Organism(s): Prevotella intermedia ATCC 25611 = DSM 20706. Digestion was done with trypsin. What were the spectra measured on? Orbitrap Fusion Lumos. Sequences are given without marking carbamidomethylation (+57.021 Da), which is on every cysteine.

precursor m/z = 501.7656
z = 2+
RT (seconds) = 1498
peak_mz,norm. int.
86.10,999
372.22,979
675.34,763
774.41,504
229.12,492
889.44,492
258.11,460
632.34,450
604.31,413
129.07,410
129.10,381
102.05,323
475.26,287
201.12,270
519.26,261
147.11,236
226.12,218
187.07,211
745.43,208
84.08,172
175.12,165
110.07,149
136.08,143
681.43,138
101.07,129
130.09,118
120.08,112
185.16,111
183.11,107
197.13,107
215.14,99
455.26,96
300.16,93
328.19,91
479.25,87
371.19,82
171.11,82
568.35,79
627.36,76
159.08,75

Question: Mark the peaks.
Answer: 147.11 y_1, 372.22 y_3, 519.26 y_4, 632.34 y_5, 745.43 y_6, 129.07 b_2, 258.11 b_3, 371.19 b_4, 129.10 y_1-H2O, 130.09 y_1-NH3, 455.26 y_4-CH4SO, 568.35 y_5-CH4SO, 681.43 y_6-CH4SO, 101.07 a_2, 159.08 GE-CO internal, 187.07 GE internal, 226.12 PQ internal, 300.16 GEI internal, 84.08 imm. K-NH3, 86.10 imm. L/I, 102.05 imm. E

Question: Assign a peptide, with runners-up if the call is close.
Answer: AGEILM[+15.9949]PQK
Estimated probability: 90%